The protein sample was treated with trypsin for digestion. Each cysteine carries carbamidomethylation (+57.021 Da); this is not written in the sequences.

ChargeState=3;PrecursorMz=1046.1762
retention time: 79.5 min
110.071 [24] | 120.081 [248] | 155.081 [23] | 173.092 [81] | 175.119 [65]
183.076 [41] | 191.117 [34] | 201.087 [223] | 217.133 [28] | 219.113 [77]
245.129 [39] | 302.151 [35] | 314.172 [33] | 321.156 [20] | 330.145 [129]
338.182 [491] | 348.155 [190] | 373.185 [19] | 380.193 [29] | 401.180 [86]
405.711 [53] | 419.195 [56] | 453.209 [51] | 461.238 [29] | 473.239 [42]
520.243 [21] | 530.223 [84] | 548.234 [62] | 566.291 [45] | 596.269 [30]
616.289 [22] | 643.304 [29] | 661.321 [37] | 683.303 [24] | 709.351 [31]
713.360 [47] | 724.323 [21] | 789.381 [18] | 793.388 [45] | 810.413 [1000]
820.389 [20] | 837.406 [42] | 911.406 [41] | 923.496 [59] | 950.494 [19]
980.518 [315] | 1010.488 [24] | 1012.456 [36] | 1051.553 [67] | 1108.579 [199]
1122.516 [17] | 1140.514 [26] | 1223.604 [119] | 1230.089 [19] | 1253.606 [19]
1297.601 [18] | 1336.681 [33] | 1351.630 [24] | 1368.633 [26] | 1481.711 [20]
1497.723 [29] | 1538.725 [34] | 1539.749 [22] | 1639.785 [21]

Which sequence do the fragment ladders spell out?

The precursor appears at m/z 1046.1762 with charge 3+; its neutral mass is 3135.507 Da.

Stepping through the y ions from the C-terminus, beginning from water plus a proton (19.018):
y1 175.119: +156.101 = R
y2 338.182: +163.063 = Y
y3 453.209: +115.027 = D
y4 566.291: +113.082 = L/I
y5 713.360: +147.069 = F
y6 810.413: +97.053 = P
y7 923.496: +113.083 = L/I
y8 980.518: +57.022 = G
y9 1051.553: +71.035 = A
y10 1108.579: +57.026 = G
y11 1223.604: +115.025 = D
y12 1336.681: +113.077 = L/I
y 1639.785: +303.104 = a gap, left open
Mass difference, last y ion to MH+: 1496.73 = a gap, left open

b series from the N-terminal end, starting value H+ (1.007):
b2 201.087: +200.080 = a mass that would fit A + E
b3 348.155: +147.068 = F
b4 419.195: +71.040 = A
b5 548.234: +129.039 = E
b6 661.321: +113.087 = L/I
b7 789.381: +128.060 = Q
b 1497.723: +708.342 = a gap, left open

These singly charged ions give only part of the sequence: [200.080]FAELQ[708.342][303.104]LDGAGLPFLDYR. L = Leu or Ile.

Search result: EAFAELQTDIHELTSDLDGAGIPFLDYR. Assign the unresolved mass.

200.080 Da is EA, whose residues add up to 200.080.
708.342 Da is TDIHEL, whose residues add up to 708.344.
303.104 Da is TSD, whose residues add up to 303.107.
Total: 3135.504 Da calculated, 3135.507 Da from the precursor.

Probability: 99%
Marked peaks: {"175.119": "y1", "338.182": "y2", "453.209": "y3", "566.291": "y4", "713.360": "y5", "810.413": "y6", "405.711": "y6(2+)", "923.496": "y7", "980.518": "y8", "1051.553": "y9", "1108.579": "y10", "1223.604": "y11", "1336.681": "y12", "1639.785": "y15", "201.087": "b2", "348.155": "b3", "419.195": "b4", "548.234": "b5", "661.321": "b6", "789.381": "b7", "1497.723": "b13", "1481.711": "b27(2+)", "321.156": "y2-17", "793.388": "y6-17", "1230.089": "y22-17(2+)", "183.076": "b2-18", "330.145": "b3-18", "401.180": "b4-18", "530.223": "b5-18", "643.304": "b6-18", "173.092": "a2", "520.243": "a5", "191.117": "internal-AF-28", "217.133": "internal-PF-28", "219.113": "internal-AF", "245.129": "internal-PF", "314.172": "internal-AEL", "380.193": "internal-IHE", "461.238": "internal-FAEL", "473.239": "internal-PFLD", "110.071": "H immonium", "120.081": "F immonium"}